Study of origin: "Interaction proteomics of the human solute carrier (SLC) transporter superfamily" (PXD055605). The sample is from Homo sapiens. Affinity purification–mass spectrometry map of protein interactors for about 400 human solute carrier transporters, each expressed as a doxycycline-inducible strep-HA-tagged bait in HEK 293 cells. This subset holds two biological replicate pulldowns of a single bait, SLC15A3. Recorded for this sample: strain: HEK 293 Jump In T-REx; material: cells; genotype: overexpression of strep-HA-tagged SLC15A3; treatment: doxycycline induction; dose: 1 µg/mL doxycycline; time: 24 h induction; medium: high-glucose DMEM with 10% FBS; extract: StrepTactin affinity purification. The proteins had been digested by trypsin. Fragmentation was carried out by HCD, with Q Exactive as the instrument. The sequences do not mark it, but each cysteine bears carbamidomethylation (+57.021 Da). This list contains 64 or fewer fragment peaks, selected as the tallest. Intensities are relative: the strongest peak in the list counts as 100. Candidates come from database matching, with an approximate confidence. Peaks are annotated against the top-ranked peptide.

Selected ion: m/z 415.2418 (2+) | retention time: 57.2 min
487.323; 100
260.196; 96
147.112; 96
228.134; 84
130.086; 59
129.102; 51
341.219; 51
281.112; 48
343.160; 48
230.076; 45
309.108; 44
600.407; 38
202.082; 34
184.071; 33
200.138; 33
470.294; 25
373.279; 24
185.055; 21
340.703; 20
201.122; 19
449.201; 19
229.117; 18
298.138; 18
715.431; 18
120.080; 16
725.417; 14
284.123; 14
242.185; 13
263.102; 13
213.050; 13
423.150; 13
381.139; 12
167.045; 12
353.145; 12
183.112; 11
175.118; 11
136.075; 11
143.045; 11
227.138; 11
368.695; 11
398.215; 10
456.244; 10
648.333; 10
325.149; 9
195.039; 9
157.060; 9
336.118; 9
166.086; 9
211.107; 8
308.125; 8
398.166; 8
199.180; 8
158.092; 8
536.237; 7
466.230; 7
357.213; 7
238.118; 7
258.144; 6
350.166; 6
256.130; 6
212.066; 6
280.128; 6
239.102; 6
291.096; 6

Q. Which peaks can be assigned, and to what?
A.
m/z 147.112: y1+ +K
m/z 260.196: y2+ +L
m/z 373.279: y3+ +I
m/z 487.323: y4+ +N
m/z 600.407: y5+ +I
m/z 715.431: y6+ +D
m/z 230.076: b2+ +ND
m/z 343.160: b3+ +I
m/z 129.102: y1-H2O+
m/z 130.086: y1-NH3+
m/z 242.185: y2-H2O+
m/z 470.294: y4-NH3+
m/z 212.066: b2-H2O+
m/z 213.050: b2-NH3+
m/z 325.149: b3-H2O+
m/z 202.082: a2+
m/z 200.138: internal IN-CO
m/z 201.122: internal DI-CO
m/z 228.134: internal IN
m/z 229.117: internal DI
m/z 341.219: internal INI
m/z 456.244: internal DINI

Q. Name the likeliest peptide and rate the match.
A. NDINILK
Reliability: 99%
Runners-up: none in contention

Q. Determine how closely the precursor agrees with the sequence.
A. m/z calculated: 415.2425. Resulting error: -1.8 ppm.

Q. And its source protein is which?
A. Golgi apparatus protein 1 (GLG1, Q92896), residues 243 to 249.

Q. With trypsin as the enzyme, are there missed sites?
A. No site was missed.